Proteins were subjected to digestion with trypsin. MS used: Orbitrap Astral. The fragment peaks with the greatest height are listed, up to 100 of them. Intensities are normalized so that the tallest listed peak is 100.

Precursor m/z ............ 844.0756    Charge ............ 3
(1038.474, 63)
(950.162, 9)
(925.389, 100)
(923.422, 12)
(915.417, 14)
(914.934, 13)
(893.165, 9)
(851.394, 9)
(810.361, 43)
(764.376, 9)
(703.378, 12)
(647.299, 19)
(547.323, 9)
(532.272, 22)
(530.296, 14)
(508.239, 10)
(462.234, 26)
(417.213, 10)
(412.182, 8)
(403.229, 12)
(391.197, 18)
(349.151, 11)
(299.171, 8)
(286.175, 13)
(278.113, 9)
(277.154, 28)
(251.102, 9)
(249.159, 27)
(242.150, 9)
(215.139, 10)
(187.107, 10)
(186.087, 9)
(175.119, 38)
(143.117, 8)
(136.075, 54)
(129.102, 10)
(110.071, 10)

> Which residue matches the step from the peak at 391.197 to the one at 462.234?
Observed 71.037, residue mass 71.037, matched to alanine (A).

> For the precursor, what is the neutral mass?
2529.205 Da, found by subtracting 1.00728 from the m/z and multiplying the difference by 3.

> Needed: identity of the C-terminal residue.
R = arginine.

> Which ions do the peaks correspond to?
175.119 y1 +R
403.229 y3 +VE
532.272 y4 +E
647.299 y5 +D
810.361 y6 +Y
925.389 y7 +D
1038.474 y8 +I
277.154 b2 +LY
391.197 b3 +N
462.234 b4 +A
703.378 b6 +IQ
249.159 a2
186.087 int. NA
242.150 int. IQ
278.113 int. YN
299.171 int. NAI
349.151 int. YNA
136.075 imm Y

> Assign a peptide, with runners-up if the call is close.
{"LYNAIQYGIDGNGLIDYDEVER": 0.95}